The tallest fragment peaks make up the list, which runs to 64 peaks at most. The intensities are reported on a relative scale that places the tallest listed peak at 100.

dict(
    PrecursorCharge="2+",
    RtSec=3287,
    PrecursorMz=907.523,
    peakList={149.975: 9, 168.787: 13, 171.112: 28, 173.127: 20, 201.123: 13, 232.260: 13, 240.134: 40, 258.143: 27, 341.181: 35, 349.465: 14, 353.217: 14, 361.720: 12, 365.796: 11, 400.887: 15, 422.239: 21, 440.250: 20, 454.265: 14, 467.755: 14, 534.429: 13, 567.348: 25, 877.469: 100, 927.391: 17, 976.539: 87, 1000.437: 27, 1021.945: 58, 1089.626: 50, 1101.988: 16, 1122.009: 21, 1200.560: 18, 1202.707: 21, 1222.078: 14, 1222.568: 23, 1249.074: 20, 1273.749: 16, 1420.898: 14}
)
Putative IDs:
1) AVTPTAALLVGSTSLSVAR, 0.90
Mods: none
Formula: C79H140N22O26
Calculated monoisotopic mass: 1813.0309 Da
Intensity explained: 51%
Bonds covered: 6 of 18
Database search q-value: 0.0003
From protein: Universal stress protein family protein (MSMEG_5733, A0R478)
Residues: 117-135
Taxon: Mycolicibacterium smegmatis
Measured neutral mass: 1813.031 Da
Residues the ladder does not order: A1-V2, T3-A6, G11-R19
Peak identities:
m/z 171.112: b2
m/z 240.134: int. SVA-H2O
m/z 258.143: int. SVA
m/z 341.181: int. PTAA
m/z 454.265: int. PTAAL
m/z 567.348: int. PTAALL
m/z 877.469: y9
m/z 976.539: y10
m/z 1089.626: y11
m/z 1202.707: y12
m/z 1273.749: y13

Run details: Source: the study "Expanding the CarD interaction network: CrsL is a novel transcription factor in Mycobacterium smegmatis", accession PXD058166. Source organism: Mycolicibacterium smegmatis. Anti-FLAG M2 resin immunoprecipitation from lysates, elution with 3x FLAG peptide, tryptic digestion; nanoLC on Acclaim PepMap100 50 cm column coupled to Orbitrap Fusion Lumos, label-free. Recorded for this sample: material: cells; genotype: wild type (untagged); time: stationary phase (24 h); medium: Middlebrook 7H9 with 0.2% glycerol and 0.05% Tween 80; extract: anti-FLAG immunoprecipitation eluate. The digest was prepared with trypsin. Mass spectrometer Orbitrap Fusion Lumos, fragmentation HCD.